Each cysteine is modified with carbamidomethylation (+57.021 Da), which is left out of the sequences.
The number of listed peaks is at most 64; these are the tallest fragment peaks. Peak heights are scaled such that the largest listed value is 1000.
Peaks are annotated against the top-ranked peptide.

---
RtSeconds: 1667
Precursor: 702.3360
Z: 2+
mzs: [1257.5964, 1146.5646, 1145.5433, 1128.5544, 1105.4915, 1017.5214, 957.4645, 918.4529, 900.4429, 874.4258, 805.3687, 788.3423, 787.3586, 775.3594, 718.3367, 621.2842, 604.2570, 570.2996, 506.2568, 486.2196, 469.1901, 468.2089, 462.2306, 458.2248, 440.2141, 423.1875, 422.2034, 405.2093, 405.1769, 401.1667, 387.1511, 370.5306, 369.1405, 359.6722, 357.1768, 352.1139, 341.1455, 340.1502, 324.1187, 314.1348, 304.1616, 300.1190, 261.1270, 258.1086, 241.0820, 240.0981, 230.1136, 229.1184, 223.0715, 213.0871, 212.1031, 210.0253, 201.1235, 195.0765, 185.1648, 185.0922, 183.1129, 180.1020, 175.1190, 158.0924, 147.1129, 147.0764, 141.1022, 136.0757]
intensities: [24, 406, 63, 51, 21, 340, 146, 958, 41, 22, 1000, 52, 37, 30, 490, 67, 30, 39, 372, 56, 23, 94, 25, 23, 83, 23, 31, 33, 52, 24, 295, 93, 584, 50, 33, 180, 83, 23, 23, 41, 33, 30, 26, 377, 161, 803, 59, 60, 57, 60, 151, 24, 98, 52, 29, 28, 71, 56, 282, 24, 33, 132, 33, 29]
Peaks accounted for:
175.1190	y1 +R
304.1616	y2 +E
405.2093	y3 +T
506.2568	y4 +T
621.2842	y5 +D
718.3367	y6 +P
359.6722	y6(2+)
805.3687	y7 +S
918.4529	y8 +I
1017.5214	y9 +V
1146.5646	y10 +E
258.1086	b2 +Q(deam)Q
387.1511	b3 +E
486.2196	b4 +V
158.0924	y1-NH3
604.2570	y5-NH3
787.3586	y7-H2O
788.3423	y7-NH3
900.4429	y8-H2O
1128.5544	y10-H2O
1257.5964	y11-NH3
240.0981	b2-H2O
241.0820	b2-NH3
369.1405	b3-H2O
468.2089	b4-H2O
469.1901	b4-NH3
230.1136	a2
458.2248	a4
183.1129	int(IS-H2O)
185.0922	int(SP)
201.1235	int(IS)
213.0871	int(PD)
229.1184	int(EV)
300.1190	int(SPD)
314.1348	int(PDT)
357.1768	int(QEV)
401.1667	int(SPDT)
Rank 1: Q(deam)QEVISPDTTER
Assignment confidence: 95%
Modifications: deamidation on Q1
Formula: C57H94N16O25
Monoisotopic mass: 1402.6576 Da
Precursor mass error: -0.1 ppm
Bonds covered: 10 of 11
Source protein: Collagen alpha-2(VI) chain (COL6A2, P12110)
Species: Homo sapiens
Neutral mass: 1402.657 Da
Order taken from the database: Q1-Q2

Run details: Organism(s): Homo sapiens. Conditions of this sample: clinical group: histologically normal; time: fetal; material: heart; extract: SDS-PAGE gel protein fractionation; method: gel fractionation, LTQ Orbitrap Velos; fraction: 07. Fragmentation by HCD.